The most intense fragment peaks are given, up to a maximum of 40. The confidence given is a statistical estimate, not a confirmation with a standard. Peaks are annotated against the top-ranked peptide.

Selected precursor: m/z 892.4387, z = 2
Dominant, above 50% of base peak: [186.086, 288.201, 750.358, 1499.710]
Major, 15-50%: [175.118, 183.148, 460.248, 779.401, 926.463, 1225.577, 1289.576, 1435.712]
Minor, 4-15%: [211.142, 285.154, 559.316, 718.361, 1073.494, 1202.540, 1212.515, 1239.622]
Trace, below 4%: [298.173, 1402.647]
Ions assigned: y1 at 175.118, y2 at 288.201, y4 at 460.248, y5 at 559.316, y7 at 779.401, y8 at 926.463, y9 at 1073.494, y10 at 1202.540, y11 at 1289.576, y12 at 1402.647, y13 at 1499.710, y13++ at 750.358, b2 at 186.086, b3 at 285.154, y11-CH4SO at 1225.577, y13-CH4SO at 1435.712, y13-CH4SO++ at 718.361, int. PL-CO at 183.148, int. PL at 211.142, int. PLS at 298.173
Top hit: ANVPLSEM[+15.9949]FGYVGDLR [99%]
Modifications: oxidation on M8
Calculated monoisotopic mass: 1782.8611 Da
Cleavages seen: 12 of 15
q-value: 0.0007
Observed mass: 1782.863 Da
Order not fixed by the main ion series: A1-N2, G10-Y11, G13-D14

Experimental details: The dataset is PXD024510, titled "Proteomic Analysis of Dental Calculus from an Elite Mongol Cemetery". Sample conditions: organism: Homo sapiens; material: dental calculus (archaeological); extract: SP3 protein extraction, trypsin digest. The proteins underwent trypsin digestion. The instrument was Q Exactive.